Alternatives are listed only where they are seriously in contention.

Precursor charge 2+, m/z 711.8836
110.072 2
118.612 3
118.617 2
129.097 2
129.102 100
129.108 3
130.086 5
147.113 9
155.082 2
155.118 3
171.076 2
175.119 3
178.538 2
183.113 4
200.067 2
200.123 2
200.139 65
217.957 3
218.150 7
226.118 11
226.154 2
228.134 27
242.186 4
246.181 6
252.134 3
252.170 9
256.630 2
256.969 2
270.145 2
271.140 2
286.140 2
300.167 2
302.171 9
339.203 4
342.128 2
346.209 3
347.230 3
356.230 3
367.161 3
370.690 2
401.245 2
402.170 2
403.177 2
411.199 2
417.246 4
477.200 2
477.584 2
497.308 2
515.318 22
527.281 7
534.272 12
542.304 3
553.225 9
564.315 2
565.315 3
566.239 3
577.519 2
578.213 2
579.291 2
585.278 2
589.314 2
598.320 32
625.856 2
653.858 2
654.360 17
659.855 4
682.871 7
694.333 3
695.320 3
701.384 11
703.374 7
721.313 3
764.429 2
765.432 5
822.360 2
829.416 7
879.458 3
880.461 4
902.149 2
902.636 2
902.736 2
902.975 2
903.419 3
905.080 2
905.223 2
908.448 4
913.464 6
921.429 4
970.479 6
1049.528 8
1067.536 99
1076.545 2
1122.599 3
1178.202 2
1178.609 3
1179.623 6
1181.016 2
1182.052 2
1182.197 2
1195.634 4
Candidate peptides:
- NIKPGPDGEPATVK - 99%
Mods: none
Elemental formula: C62H103N17O21
Calculated monoisotopic mass: 1421.7514 Da
Error: +0.8 ppm
Cleavages seen: 9 of 13
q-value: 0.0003
Observed mass: 1421.753 Da
Order taken from the database: N1-I2, P6-D7, G8-E9, P10-A11
Identified fragments: y1-H2O 129.10, y1-NH3 130.09, y1 147.11, int. PG 155.08, a2 200.14, int. KP 226.15, b2 228.13, int. IK 242.19, y2 246.18, int. PGP 252.13, int. PAT 270.15, b3-NH3 339.20, y3 347.23, b3 356.23, int. PGPD 367.16, y5-H2O 497.31, y5 515.32, y11^2 534.27, int. PGPDGE 553.23, y12-H2O^2 589.31, y12^2 598.32, y7 701.38, precursor-NH3^2 703.37, b9 908.45, y9 913.46, y10 970.48, y11-H2O 1049.53, y11 1067.54, b11 1076.55, y12-NH3 1178.61, y12 1195.63

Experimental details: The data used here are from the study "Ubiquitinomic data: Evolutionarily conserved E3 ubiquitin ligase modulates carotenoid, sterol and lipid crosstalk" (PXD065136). Taxon: Phaffia rhodozyma. The study asks how the E3 ubiquitin ligase PTR1 regulates carotenoid, sterol and lipid metabolism in the astaxanthin-producing yeast Xanthophyllomyces dendrorhous. Ubiquitinated peptides from wild-type strain CBS 6938 cells were compared with those from a PTR1-disrupted mutant. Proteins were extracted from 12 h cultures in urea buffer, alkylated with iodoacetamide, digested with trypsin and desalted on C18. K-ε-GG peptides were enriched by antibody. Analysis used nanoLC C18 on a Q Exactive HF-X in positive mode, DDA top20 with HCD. Sample details: strain: CBS 6938; material: cells; time: 12 h culture; extract: K-ε-GG ubiquitin remnant peptide enrichment. Digestion enzyme: trypsin. Spectra were recorded on Q Exactive HF-X using HCD fragmentation.